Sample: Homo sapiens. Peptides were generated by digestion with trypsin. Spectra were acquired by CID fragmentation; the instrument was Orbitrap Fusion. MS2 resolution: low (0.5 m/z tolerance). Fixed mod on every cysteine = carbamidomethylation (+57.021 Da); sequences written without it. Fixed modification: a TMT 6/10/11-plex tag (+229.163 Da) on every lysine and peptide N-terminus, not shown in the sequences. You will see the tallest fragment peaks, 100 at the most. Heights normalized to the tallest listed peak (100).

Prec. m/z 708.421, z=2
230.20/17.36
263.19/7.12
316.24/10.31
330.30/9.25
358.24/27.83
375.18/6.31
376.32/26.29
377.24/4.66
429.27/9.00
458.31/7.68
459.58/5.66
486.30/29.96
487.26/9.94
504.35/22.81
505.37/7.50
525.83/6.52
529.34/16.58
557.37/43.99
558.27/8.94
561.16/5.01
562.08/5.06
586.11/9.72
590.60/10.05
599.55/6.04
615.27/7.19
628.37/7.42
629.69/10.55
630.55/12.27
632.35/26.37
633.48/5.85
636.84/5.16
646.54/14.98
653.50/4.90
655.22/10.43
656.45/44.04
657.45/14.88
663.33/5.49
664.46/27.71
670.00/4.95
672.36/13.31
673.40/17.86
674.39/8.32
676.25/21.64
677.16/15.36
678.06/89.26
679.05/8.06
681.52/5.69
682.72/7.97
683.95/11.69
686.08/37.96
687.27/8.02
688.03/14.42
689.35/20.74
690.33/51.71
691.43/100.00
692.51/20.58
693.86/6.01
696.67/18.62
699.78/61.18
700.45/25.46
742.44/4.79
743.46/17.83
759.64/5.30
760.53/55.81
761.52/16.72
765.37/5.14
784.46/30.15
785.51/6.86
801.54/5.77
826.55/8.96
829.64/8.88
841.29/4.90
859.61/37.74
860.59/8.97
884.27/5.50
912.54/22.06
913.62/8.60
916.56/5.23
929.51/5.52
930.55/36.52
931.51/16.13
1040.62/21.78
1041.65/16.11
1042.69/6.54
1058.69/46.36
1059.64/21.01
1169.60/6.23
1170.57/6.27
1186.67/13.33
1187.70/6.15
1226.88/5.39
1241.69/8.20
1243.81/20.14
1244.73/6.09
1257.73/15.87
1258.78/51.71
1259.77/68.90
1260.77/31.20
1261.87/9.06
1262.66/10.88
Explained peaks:
376.32,y1 +K
504.35,y2 +Q
632.35,y3 +Q
760.53,y4 +Q
859.61,y5 +V
930.55,y6 +A
1058.69,y7 +Q
358.24,b1 +Q
486.30,b2 +Q
557.37,b3 +A
656.45,b4 +V
784.46,b5 +Q
912.54,b6 +Q
1040.62,b7 +Q
742.44,y4-H2O
743.46,y4-NH3
330.30,a1
458.31,a2
529.34,a3
699.78,parent-H2O^2
377.24,y1 isotope
487.26,b2 isotope
505.37,y2 isotope
558.27,b3 isotope
633.48,y3 isotope
657.45,b4 isotope
761.52,y4 isotope
785.51,b5 isotope
860.59,y5 isotope
913.62,b6 isotope
931.51,y6 isotope
1059.64,y7 isotope
Assignment: QQAVQQQK
P(correct): 99%
PTMs: only the fixed ones
Elemental formula: C55[13C]8H108N16[15N]2O18
Intensity explained: 41%
Backbone bonds with an ion: 7 of 7
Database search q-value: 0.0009
Protein: E1A-binding protein p400 (EP400, Q96L91)
Protein positions: 2971-2978
Organism: Homo sapiens
Measured neutral mass: 1414.827 Da
Order not shown by the fragments: none